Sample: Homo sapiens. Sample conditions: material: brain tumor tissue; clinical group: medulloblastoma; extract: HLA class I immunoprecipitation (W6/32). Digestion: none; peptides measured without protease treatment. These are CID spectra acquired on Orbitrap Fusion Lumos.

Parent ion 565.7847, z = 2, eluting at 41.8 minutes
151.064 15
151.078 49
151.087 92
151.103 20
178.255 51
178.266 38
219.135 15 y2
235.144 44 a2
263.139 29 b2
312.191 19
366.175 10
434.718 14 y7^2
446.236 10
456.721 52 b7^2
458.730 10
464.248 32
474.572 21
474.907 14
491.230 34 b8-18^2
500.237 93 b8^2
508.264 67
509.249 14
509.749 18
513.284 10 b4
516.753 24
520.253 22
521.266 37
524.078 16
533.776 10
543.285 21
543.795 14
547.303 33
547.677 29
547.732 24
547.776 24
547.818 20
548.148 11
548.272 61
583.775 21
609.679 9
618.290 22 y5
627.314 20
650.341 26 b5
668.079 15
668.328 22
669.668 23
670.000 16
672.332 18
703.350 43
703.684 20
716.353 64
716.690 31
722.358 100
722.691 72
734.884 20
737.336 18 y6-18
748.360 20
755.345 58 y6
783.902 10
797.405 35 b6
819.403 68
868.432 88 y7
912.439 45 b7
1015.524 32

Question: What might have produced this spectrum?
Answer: VYIHHFDSI
Match probability: 0.99

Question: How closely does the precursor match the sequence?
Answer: Theoretical m/z = 565.7851, thus error = -0.7 ppm.